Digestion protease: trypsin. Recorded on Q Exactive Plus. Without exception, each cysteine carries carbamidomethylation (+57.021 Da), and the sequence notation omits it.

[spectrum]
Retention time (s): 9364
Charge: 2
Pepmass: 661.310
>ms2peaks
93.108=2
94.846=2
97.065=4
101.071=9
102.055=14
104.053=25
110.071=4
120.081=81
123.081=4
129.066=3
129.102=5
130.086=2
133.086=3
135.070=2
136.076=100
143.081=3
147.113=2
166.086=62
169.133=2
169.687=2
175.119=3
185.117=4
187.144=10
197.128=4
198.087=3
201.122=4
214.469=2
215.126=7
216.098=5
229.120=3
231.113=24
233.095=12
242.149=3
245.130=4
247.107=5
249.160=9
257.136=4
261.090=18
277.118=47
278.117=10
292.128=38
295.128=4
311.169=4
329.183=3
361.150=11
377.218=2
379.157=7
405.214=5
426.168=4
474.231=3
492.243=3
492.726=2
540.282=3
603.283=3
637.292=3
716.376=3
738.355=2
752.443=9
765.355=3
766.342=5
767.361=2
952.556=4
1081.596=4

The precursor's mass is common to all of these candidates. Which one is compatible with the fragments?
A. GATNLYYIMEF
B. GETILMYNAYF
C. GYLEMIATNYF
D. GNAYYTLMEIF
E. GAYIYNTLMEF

E = GAYIYNTLMEF. For the b and y ions, the match counts are 4 for A, 1 for B, 1 for C, 1 for D and 6 for E.

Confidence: very high
Peak identities:
a2: 101.071
imm(E): 102.055
imm(M): 104.053
imm(F): 120.081
b2: 129.066
imm(Y): 136.076
y1: 166.086
int NT-H2O: 198.087
int NT: 216.098
int ME-CO: 233.095
int LM: 245.130
int ME: 261.090
y2-H2O: 277.118
b3: 292.128
y2: 295.128
int NTL-H2O: 311.169
int NTL: 329.183
a4: 377.218
b4: 405.214
y3: 426.168
int IYNT: 492.243
b7-H2O: 765.355
b7-NH3: 766.342